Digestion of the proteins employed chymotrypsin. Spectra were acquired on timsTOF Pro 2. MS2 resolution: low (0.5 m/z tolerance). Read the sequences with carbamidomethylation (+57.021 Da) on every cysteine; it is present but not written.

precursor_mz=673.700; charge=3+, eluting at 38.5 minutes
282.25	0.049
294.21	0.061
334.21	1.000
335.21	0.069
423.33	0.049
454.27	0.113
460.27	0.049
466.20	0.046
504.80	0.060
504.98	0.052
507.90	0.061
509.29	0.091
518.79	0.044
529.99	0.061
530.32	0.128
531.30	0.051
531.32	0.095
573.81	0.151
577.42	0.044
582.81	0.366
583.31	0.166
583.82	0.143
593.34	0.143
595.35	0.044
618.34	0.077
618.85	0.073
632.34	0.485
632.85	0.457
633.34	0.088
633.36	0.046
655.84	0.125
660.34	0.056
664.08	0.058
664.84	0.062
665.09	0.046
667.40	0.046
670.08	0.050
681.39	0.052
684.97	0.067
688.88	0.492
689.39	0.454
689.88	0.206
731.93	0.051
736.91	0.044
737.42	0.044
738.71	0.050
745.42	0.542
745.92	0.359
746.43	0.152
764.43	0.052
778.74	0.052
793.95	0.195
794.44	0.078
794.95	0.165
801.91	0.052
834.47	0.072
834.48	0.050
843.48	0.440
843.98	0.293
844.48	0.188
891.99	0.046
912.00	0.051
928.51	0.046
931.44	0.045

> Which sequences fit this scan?
RHIADLAGNSEVILPVPAF [90%]

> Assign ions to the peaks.
- y3, 334.21
- b14^2, 745.42
- b13^2, 688.88
- b12^2, 632.34
- b16^2, 843.48
- b11^2, 582.81
- b15^2, 793.95
- b11-H2O^2, 573.81
- b5, 593.34
- y5, 530.32
- b10-H2O^2, 509.29
- b8, 834.47
- b2, 294.21
- y5 iso1, 531.30
- b4-H2O, 460.27
- b17^2, 891.99